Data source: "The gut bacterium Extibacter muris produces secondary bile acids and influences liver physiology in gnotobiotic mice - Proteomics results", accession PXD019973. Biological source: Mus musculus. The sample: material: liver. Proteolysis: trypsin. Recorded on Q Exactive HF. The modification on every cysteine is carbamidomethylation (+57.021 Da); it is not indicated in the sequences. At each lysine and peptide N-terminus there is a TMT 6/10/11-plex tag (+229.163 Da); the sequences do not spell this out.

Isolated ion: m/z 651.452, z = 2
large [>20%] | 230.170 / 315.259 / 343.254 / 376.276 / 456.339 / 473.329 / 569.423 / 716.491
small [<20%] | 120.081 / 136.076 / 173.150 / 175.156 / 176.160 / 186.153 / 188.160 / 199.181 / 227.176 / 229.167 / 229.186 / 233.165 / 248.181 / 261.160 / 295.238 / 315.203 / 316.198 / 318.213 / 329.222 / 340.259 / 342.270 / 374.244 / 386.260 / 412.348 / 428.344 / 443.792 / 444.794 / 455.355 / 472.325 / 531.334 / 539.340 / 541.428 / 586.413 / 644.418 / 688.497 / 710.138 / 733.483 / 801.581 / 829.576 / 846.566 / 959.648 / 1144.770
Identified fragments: 376.28 is y1 +K, 473.33 is y2 +P, 586.41 is y3 +L, 733.48 is y4 +F, 846.57 is y5 +L, 959.65 is y6 +L, 343.25 is b1 +I, 456.34 is b2 +L, 569.42 is b3 +L, 716.49 is b4 +F, 829.58 is b5 +L, 315.26 is a1, 428.34 is a2, 541.43 is a3, 688.50 is a4, 801.58 is a5, 199.18 is internal-LL-CO, 227.18 is internal-LL, 233.17 is internal-LF-CO, 261.16 is internal-LF, 374.24 is internal-LLF, 120.08 is Imm-F, 230.17 is intact tag
Peptide call: ILLFLPK (0.99)
PTMs: only the fixed ones; Theoretical neutral mass: 1300.8888 Da; Backbone bonds with an ion: 6 of 6; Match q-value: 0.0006; Species: Mus musculus